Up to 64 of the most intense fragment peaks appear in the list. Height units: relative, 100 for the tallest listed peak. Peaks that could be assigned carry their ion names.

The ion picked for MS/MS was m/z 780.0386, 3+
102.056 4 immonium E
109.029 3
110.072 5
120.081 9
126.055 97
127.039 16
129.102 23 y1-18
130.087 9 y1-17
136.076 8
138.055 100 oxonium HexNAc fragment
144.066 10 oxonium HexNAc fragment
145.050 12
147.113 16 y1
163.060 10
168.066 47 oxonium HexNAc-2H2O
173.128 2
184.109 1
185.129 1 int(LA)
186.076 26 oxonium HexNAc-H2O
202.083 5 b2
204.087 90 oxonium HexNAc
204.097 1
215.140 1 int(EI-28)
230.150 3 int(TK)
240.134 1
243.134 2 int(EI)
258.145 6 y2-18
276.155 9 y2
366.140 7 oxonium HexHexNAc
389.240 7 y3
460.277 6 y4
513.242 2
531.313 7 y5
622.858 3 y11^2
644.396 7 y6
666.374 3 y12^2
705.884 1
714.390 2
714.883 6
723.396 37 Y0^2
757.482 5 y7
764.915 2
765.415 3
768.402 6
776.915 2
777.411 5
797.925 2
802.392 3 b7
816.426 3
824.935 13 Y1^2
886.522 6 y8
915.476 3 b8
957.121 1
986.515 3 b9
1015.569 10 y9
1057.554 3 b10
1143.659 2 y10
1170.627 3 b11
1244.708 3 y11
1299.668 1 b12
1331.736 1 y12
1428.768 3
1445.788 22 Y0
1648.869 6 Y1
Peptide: N(HexNAc2Hex3)STKEEILAALEK
Confidence: 0.90
Mods: an N-glycan of composition HexNAc2Hex3 on N1; Molecular formula: C96H164N18O48; Calculated mass: 2337.0945 Da; Error: -0.2 ppm; From protein: Prosaposin (Psap, Q61207); Location: 459-471; Observed mass: 2337.094 Da; Residues whose order the peaks leave open: none

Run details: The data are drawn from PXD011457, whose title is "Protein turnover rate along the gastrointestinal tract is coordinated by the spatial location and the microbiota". This sample is of Mus musculus origin. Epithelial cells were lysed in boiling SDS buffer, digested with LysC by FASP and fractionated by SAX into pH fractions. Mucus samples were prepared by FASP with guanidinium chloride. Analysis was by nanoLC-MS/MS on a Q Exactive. The sample: fraction: SAX fraction pH 3. These are HCD spectra.